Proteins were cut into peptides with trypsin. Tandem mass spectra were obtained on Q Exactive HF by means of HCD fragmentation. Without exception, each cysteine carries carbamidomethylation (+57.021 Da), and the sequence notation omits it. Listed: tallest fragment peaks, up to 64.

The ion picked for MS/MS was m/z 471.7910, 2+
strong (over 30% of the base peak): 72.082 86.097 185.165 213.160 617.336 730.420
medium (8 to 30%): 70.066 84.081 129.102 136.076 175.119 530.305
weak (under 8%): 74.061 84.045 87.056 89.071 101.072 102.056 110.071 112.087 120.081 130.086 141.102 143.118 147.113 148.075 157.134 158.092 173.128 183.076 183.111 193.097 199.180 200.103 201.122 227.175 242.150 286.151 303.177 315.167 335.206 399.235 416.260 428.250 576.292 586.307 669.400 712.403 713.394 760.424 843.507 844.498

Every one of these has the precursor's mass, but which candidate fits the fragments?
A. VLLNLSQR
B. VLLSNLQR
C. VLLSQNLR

Answer: B, VLLSNLQR.

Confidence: 0.99
Marked peaks:
- 72.082: imm. V
- 84.045: imm. Q-NH3
- 86.097: imm. L/I
- 87.056: imm. N
- 101.072: imm. Q
- 112.087: imm. R-NH3
- 158.092: y1-NH3
- 173.128: internal LS-CO
- 175.119: y1
- 183.111: internal LS-H2O
- 185.165: a2
- 199.180: internal LL-CO
- 201.122: internal LS
- 213.160: b2
- 227.175: internal LL
- 242.150: internal LQ
- 286.151: y2-NH3
- 303.177: y2
- 315.167: internal LSN
- 399.235: y3-NH3
- 416.260: y3
- 428.250: internal LLSN
- 530.305: y4
- 617.336: y5
- 712.403: y6-H2O
- 713.394: y6-NH3
- 730.420: y6
- 843.507: y7